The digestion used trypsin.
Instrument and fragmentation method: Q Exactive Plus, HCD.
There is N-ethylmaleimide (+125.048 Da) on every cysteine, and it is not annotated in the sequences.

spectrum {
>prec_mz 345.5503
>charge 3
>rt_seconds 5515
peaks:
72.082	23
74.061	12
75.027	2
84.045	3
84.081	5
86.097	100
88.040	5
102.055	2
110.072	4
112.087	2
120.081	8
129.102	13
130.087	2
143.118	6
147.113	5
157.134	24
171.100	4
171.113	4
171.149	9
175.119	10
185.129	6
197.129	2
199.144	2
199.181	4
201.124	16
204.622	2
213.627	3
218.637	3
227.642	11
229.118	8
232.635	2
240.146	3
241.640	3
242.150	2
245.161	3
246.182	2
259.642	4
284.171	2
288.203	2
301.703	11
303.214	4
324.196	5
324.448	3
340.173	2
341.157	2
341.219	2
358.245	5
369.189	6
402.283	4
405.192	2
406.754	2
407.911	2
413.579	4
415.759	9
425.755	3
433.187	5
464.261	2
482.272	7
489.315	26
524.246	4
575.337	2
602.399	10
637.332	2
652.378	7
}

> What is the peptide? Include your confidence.
VVALGLPTHK (confidence 0.99)

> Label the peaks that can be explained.
y1 = 147.113, y1++ = 74.061, y2 = 284.171, y4 = 482.272, y4++ = 241.640, y6 = 652.378, b2 = 199.144, y1-H2O = 129.102, y1-NH3 = 130.087, y4-H2O = 464.261, y4-H2O++ = 232.635, a2 = 171.149, int(ALG) = 242.150, int(VALG) = 341.219, imm V = 72.082, imm K-NH3 = 84.081, imm L/I = 86.097, imm H = 110.072

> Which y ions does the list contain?
y1, y2, y4 and y6.

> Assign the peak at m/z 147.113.
At m/z 147.113 the ion is y1, which denotes the last residue (K), charge 1+.

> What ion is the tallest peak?
The ion imm L/I accounts for m/z 86.097: the immonium ion of leucine or isoleucine.